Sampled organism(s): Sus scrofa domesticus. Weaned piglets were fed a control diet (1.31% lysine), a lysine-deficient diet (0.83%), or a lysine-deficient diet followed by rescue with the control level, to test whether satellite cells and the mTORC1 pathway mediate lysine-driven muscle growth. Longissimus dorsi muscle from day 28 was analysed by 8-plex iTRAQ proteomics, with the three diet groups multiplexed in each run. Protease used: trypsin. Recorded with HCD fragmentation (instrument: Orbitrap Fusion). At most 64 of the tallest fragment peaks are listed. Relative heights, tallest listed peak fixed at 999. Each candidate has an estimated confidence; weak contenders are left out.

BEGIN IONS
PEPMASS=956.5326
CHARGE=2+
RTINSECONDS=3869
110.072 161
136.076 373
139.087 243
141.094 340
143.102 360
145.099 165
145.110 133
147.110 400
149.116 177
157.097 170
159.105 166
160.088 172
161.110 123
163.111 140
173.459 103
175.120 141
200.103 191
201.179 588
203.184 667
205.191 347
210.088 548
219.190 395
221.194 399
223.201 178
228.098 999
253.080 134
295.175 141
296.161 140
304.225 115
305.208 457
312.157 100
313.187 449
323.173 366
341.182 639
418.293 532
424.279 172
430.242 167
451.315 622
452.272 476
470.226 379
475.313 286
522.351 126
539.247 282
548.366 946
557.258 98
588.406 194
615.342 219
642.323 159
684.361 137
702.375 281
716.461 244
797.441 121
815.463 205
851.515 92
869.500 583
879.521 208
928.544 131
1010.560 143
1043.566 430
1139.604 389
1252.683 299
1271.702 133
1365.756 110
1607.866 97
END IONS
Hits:
#1 (itraq8)-FYSLLDPSYAK(itraq8) 99%
PTMs: an iTRAQ 8-plex tag on the N-terminus and an iTRAQ 8-plex tag on K11
Molecular formula: C77[13C]14H138N18[15N]2O24
Theoretical neutral mass: 1911.0603 Da
Precursor error: -5.1 ppm
Matched intensity: 18%
Cleavages seen: 7 of 10
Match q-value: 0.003
Identified fragments: y1 at 451.315, y2 at 522.351, y5 at 869.500, b2 at 615.342, b3 at 702.375, b4 at 815.463, b5 at 928.544, b6 at 1043.566, b3-H2O at 684.361, b4-H2O at 797.441, a1 at 424.279, immonium Y at 136.076
Another precursor seems to contribute: (itraq8)-LGLQYMELIPK(itraq8)/2 at m/z 957.07, with b2 at 475.313, y2 at 548.366, b4 at 716.461, b5 at 879.521, b6 at 1010.560, b7 at 1139.604, b8 at 1252.683